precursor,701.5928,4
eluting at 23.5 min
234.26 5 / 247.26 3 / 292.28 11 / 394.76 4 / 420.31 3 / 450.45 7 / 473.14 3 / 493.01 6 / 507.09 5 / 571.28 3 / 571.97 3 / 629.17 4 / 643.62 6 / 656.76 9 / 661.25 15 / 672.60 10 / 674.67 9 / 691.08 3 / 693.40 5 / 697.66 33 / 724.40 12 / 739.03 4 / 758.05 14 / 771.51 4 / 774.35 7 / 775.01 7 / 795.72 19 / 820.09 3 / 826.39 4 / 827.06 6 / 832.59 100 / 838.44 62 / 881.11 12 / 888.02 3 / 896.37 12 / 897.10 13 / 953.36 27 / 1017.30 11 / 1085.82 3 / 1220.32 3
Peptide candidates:
  YKQLTHQLEDAEERADQAENSLSK | 0.99
Molecular formula: C117H187N35O45
Peak identities: y2 at 234.26 | b2 at 292.28 | b3 at 420.31 | b7(2+) at 450.45 | y13(3+) at 493.01 | b9(2+) at 571.28 | y12(2+) at 674.67 | y19(3+) at 724.40 | y13(2+) at 739.03 | y20(3+) at 758.05 | b6 at 771.51 | y14(2+) at 774.35 | y21(3+) at 795.72 | y22(3+) at 838.44 | y23(3+) at 881.11 | y16(2+) at 896.37 | y17(2+) at 953.36 | y18(2+) at 1017.30 | y19(2+) at 1085.82

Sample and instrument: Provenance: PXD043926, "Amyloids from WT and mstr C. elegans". Source organism: Caenorhabditis elegans. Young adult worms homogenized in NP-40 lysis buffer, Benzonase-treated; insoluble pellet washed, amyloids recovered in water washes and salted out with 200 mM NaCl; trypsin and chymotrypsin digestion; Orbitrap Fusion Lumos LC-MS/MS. Cleavage enzyme: trypsin. Note that the data were acquired on Orbitrap Fusion Lumos with HCD fragmentation. MS2 resolution: low (0.5 m/z tolerance).